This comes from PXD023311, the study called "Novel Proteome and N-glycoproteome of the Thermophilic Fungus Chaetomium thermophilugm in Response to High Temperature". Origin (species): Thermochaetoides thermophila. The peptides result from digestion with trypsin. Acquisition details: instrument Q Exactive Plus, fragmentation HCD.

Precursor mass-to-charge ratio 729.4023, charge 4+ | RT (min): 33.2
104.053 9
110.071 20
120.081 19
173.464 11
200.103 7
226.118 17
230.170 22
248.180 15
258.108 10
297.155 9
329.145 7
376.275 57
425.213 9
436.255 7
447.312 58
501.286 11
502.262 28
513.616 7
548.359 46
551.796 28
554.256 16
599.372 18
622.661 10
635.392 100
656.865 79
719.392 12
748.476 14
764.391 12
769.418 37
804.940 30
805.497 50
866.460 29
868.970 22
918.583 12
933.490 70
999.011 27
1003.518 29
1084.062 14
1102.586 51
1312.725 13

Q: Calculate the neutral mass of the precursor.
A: Computed: 2913.580 Da. Method: (m/z − 1.00728) × 4.

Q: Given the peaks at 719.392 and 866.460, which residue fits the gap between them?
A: The spacing of 147.068 matches phenylalanine (F), whose residue mass is 147.068.

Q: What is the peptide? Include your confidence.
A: [TMT6plex]-VGDAFFHVPLPQAQEMLGISTAK[TMT6plex] [99%]

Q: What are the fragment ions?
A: imm. M 104.05; imm. H 110.07; imm. F 120.08; int(QA) 200.10; int(PQ) 226.12; whole tag 230.17; int(QE) 258.11; int(PQA) 297.16; int(AQE) 329.15; y1 376.28; int(PQAQ) 425.21; int(PLPQ) 436.26; y2 447.31; b3 501.29; b7++ 502.26; y3 548.36; b8++ 551.80; int(PQAQE) 554.26; y4 635.39; b10++ 656.87; b5 719.39; y5 748.48; b12++ 769.42; b13++ 804.94; y6 805.50; b6 866.46; b14++ 868.97; y7 918.58; b15++ 933.49; b16++ 999.01; b7 1003.52; b18++ 1084.06; b8 1102.59; b10 1312.73

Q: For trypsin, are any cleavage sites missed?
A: No site was missed.

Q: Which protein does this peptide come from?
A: Prefoldin subunit 4 (CTHT_0006460, G0RYF0, Chaetomium thermophilum), residues 75 to 97.

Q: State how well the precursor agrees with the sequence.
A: m/z calculated: 729.4030. Resulting error: -0.9 ppm.